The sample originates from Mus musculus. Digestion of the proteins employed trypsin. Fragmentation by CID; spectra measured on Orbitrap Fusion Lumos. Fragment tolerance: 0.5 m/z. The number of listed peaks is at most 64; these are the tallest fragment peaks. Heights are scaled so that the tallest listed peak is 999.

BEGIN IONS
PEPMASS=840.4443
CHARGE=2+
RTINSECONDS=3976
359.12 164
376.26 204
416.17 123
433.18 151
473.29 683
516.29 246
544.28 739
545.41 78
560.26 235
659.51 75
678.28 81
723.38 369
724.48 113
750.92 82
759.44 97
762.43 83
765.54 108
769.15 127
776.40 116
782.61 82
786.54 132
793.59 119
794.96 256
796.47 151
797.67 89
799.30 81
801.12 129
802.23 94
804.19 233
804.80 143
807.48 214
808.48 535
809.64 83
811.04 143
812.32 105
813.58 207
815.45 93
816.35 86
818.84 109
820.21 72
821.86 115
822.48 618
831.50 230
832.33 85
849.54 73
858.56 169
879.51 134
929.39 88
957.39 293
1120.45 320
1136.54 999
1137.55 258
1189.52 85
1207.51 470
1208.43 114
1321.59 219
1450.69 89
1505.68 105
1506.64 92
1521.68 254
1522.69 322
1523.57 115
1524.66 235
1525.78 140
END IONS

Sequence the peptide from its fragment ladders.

For precursor m/z 840.4443 and charge 2+: neutral mass 1678.874 Da.

y series from the C-terminal end, starting value H2O + H+ (19.018):
y1 376.26: +357.24 = K(+229.16)
y2 473.29: +97.03 = P
y3 560.26: +86.97 = S
y4 723.38: +163.12 = Y
y5 822.48: +99.10 = V
y6 879.51: +57.03 = G
y8 1136.54: +257.03 = a gap, perhaps A + W, or C(+57.02) + P, or E + Q, or R + T
y10 1321.59: +185.05 = a gap, perhaps A + N, or G + Q
Gap between the last y ion and the whole peptide (MH+): 358.29 = E with the terminal +229.16

b series, read from the N-terminus, starting from a proton (1.007):
b1 359.12: +358.11 = E with the terminal +229.16
b2 416.17: +57.05 = G
b3 544.28: +128.11 = Q
b? 957.39: +413.11 = an unread stretch
b? 1120.45: +163.06 = Y
b? 1207.51: +87.06 = S
End of the b ladder to MH+ - H2O: 454.36 = a gap, perhaps K(+229.16) + P

Combined: (tmt)-EGQ(257.03 Da)GVYSPK(tmt). These steps give only the mass of each gap.

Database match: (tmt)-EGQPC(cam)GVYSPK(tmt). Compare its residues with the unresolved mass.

257.03 = PC(cam) (calculated 257.083)
Calculated mass 1678.875 Da; observed 1678.874 Da.

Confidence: almost certain, 99%
What each peak is:
- 376.26: y1 +K(tmt)
- 473.29: y2 +P
- 560.26: y3 +S
- 723.38: y4 +Y
- 822.48: y5 +V
- 879.51: y6 +G
- 1136.54: y8 +PC(cam)
- 1321.59: y10 +GQ
- 359.12: b1 +(tmt)-E
- 416.17: b2 +G
- 544.28: b3 +Q
- 957.39: b7
- 1120.45: b8 +Y
- 1207.51: b9 +S
- 1189.52: b9-H2O
- 516.29: a3
- 929.39: a7
- 831.50: parent-H2O²⁺
- 545.41: b3 isotope
- 724.48: y4 isotope
- 1137.55: y8 isotope
- 1208.43: b9 isotope